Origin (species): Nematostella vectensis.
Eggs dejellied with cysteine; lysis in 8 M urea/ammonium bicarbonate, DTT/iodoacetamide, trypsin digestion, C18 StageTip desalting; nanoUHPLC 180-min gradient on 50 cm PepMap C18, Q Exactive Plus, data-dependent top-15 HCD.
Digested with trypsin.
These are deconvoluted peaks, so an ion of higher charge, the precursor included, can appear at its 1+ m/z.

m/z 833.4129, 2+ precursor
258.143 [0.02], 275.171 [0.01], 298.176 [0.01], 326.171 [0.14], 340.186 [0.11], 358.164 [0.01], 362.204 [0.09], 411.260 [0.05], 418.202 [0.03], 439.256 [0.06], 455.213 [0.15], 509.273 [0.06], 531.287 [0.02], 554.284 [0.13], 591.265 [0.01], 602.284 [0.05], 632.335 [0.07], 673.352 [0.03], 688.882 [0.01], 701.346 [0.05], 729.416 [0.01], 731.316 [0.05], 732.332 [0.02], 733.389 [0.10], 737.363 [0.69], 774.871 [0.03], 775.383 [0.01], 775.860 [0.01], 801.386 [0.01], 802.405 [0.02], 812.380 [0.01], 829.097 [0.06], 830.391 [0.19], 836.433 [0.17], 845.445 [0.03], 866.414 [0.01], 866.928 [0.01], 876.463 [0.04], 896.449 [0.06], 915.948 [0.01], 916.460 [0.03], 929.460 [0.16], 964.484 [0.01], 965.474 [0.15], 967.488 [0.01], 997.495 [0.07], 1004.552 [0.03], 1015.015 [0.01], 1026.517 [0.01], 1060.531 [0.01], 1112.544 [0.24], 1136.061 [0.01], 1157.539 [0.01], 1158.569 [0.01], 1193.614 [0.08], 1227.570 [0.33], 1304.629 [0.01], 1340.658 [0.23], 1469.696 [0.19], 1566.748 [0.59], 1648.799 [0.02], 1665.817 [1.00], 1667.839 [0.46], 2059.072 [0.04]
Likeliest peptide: VPELDFEVPMFSQK (confidence 99%)
Precursor error: -0.4 ppm | Cleavages seen: 12 of 13 | Neutral mass: 1664.811 Da | Residues the ladder does not order: Q13-K14
Marked peaks: y2 +QK 275.171 | y3 +S 362.204 | y4 +F 509.273 | y6 +PM 737.363 | y7 +V 836.433 | y8 +E 965.474 | y9 +F 1112.544 | y10 +D 1227.570 | y11 +L 1340.658 | y12 +E 1469.696 | y13 +P 1566.748 | b3 +VPE 326.171 | b4 +L 439.256 | b5 +D 554.284 | b6 +F 701.346 | b7 +E 830.391 | b8 +V 929.460 | b9 +P 1026.517 | b11 +MF 1304.629 | y2-17 258.143 | y13-18(2+) 774.871 | b7-18 812.380 | a3 298.176 | a4 411.260 | a6 673.352 | parent 1665.817 | int PEL 340.186 | int PELD 455.213 | int PELDF 602.284